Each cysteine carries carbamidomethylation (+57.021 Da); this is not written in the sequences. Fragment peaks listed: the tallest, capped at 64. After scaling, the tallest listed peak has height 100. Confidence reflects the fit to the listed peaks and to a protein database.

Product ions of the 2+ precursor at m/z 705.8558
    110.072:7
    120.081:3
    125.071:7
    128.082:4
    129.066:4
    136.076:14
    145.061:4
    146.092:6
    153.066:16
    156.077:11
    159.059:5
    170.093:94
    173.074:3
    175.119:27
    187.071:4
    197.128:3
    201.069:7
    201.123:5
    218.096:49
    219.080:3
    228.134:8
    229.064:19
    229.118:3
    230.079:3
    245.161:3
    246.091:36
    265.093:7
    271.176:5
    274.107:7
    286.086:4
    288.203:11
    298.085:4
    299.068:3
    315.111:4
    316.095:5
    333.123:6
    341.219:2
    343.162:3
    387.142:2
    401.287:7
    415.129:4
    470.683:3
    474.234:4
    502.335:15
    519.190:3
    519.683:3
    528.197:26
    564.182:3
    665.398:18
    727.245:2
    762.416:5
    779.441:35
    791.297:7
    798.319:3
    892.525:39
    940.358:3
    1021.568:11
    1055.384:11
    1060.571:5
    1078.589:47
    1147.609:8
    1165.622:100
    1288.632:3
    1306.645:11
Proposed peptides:
- NMSGELNYTIIR [99%]
Elemental formula: C60H99N17O20S; Precursor error: -0.2 ppm; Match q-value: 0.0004; Measured neutral mass: 1409.697 Da; Residues whose order the peaks leave open: N1-M2
Matched peaks: 1165.622 y(10)+; 218.096 a(2)+; 1078.589 y(9)+; 892.525 y(7)+; 246.091 b(2)+; 779.441 y(6)+; 175.119 y(1)+; 229.064 b(2)-NH3+; 665.398 y(5)+; 502.335 y(4)+; 136.076 immonium Y; 288.203 y(2)+; 1021.568 y(8)+; 228.134 int. LN; 1147.609 y(10)-H2O+; 201.069 int. MS-H2O; 401.287 y(3)+; 333.123 b(3)+; 271.176 y(2)-NH3+; 316.095 b(3)-NH3+; 1060.571 y(9)-H2O+; 762.416 y(6)-NH3+; 145.061 int. SG; 187.071 int. GE; 315.111 b(3)-H2O+; 519.190 b(5)+; 219.080 int. MS

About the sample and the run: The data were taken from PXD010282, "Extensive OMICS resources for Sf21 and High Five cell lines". The study's record names Spodoptera frugiperda and Trichoplusia ni. Sample details: strain: Sf21; material: cells; extract: tryptic peptides, high pH reversed-phase prefractionated; method: MaxQuant Andromeda peak list, HCD FTMS. Cleavage enzyme: trypsin. Multiply charged fragments may be listed at their singly charged m/z, since the data were charge-deconvoluted.